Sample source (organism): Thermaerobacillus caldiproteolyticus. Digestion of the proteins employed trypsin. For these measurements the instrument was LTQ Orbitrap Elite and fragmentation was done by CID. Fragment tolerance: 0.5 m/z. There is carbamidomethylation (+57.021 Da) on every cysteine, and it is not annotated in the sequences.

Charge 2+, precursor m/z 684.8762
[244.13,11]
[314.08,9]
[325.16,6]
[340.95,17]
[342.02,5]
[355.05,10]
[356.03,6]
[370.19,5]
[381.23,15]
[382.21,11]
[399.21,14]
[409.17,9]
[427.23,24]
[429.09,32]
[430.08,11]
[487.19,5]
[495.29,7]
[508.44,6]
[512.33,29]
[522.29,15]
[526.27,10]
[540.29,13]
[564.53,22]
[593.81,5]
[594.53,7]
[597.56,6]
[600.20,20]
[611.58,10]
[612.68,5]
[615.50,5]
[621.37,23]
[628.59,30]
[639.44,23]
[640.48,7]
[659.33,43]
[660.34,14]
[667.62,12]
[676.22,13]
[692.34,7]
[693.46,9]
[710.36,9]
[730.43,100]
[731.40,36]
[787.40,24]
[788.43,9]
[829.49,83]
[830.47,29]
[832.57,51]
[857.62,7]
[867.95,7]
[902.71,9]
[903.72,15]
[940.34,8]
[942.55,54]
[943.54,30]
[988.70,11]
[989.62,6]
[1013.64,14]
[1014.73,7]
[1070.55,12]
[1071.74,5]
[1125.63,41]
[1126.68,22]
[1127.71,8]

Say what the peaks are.
244.13 -> y2 | 381.23 -> y3 | 512.33 -> y4 | 659.33 -> y5 | 730.43 -> y6 | 829.49 -> y7 | 942.55 -> y8 | 1013.64 -> y9 | 1070.55 -> y10 | 564.53 -> y11^2 | 628.59 -> y13^2 | 427.23 -> b6 | 540.29 -> b7 | 639.44 -> b8 | 710.36 -> b9 | 857.62 -> b10 | 988.70 -> b11 | 1125.63 -> b12 | 495.29 -> y4-17 | 409.17 -> b6-18 | 522.29 -> b7-18 | 621.37 -> b8-18 | 692.34 -> b9-18 | 399.21 -> a6 | 640.48 -> b8 isotope | 660.34 -> y5 isotope | 731.40 -> y6 isotope | 830.47 -> y7 isotope | 943.54 -> y8 isotope | 989.62 -> b11 isotope | 1014.73 -> y9 isotope | 1071.74 -> y10 isotope | 1126.68 -> b12 isotope

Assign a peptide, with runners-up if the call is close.
IGAGGALVAFMHPK (0.99)

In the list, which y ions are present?
y2, y3, y4, y5, y6, y7, y8, y9, y10, y11 and y13.